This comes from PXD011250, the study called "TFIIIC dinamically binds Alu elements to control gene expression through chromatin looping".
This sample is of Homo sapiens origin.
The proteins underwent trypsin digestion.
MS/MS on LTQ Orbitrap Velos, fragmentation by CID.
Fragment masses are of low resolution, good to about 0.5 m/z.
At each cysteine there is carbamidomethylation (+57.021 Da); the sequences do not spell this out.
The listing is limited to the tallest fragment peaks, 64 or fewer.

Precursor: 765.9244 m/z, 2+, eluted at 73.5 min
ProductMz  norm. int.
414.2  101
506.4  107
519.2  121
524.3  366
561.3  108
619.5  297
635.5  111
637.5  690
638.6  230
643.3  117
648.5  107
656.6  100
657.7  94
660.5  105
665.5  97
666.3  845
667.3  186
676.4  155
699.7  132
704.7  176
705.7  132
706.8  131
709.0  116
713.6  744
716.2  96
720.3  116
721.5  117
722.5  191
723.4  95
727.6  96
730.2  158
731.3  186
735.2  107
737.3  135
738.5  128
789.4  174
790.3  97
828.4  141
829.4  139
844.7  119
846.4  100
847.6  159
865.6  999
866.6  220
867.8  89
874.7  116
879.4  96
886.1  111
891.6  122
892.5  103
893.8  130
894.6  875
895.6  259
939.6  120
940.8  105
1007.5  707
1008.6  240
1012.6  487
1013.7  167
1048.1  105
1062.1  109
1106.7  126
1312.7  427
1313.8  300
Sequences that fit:
1) LTPLVLEVFGNEIS (prob. 0.90)
Elemental formula: C71H115N15O22 | Precursor mass error: +0.1 ppm | Explained intensity: 57% | Backbone bonds with an ion: 6 of 13 | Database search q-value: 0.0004 | Protein match: Vitamin D3 receptor (VDR, P11473) | Taxon: Homo sapiens | Precursor neutral mass: 1529.834 Da | Order not fixed by the main ion series: L1-L4, E7-V8, G10-E12, I13-S14
Fragment matches: 506.4 [b5-H2O], 519.2 [y5], 524.3 [b5], 619.5 [b6-H2O], 637.5 [b6], 638.6 [b6+i], 666.3 [y6], 667.3 [y6+i], 847.6 [b8-H2O], 865.6 [b8], 866.6 [b8+i], 894.6 [y8], 895.6 [y8+i], 1007.5 [y9], 1008.6 [y9+i], 1012.6 [b9], 1013.7 [b9+i], 1106.7 [y10], 1312.7 [b12], 1313.8 [b12+i]